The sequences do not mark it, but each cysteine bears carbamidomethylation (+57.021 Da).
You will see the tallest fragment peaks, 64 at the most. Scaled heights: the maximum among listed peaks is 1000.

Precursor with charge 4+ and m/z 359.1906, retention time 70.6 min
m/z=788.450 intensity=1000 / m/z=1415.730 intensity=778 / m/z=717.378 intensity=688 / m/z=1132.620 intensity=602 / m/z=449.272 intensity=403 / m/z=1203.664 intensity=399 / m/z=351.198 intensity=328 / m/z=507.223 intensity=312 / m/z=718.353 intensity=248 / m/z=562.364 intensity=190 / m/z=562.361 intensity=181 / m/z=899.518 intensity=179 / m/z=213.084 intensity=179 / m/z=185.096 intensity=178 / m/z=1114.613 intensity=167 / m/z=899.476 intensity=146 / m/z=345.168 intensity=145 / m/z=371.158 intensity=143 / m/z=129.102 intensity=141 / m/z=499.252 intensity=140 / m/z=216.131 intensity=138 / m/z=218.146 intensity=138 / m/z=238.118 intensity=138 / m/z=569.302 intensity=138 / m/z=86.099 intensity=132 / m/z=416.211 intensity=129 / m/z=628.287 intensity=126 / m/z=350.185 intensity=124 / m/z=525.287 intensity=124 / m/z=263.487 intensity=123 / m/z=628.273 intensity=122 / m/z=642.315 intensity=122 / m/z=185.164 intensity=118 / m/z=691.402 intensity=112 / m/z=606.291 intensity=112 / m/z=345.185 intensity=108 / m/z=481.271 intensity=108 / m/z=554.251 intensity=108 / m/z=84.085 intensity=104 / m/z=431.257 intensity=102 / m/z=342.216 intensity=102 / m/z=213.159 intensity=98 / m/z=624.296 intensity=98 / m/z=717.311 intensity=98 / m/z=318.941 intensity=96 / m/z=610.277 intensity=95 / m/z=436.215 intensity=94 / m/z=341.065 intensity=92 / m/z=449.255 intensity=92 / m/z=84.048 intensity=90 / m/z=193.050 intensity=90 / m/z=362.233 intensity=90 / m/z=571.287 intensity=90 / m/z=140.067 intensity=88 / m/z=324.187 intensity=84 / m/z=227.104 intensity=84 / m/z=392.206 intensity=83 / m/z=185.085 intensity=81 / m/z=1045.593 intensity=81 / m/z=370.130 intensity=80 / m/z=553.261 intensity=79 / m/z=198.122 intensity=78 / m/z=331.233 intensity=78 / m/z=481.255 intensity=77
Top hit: ETASKEPEISSKK, probability 99%
Modifications: none | Chemical formula: C60H104N16O24 | Monoisotopic mass: 1432.7409 Da | Mass error: -5.3 ppm | Intensity explained: 45% | Measured neutral mass: 1432.733 Da | Stretches of unproven order: E1-T2, K5-E6, S10-K13
Matched peaks: 788.45 is y7 | 717.38 is parent++ | 1132.62 is y10 | 449.27 is y4 | 1203.66 is y11 | 562.36 is y5 | 213.08 is b2-H2O | 1114.61 is y10-H2O | 899.48 is y8-H2O | 371.16 is b4-H2O | 129.10 is y1-H2O | 499.25 is b5-H2O | 216.13 is y4-H2O++ | 86.10 is L/I immonium | 628.29 is b6-H2O | 263.49 is y7+++ | 691.40 is y6 | 431.26 is y4-H2O | 1045.59 is y9

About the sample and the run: Recorded for this sample: organism: Helicobacter pylori. Digested with trypsin.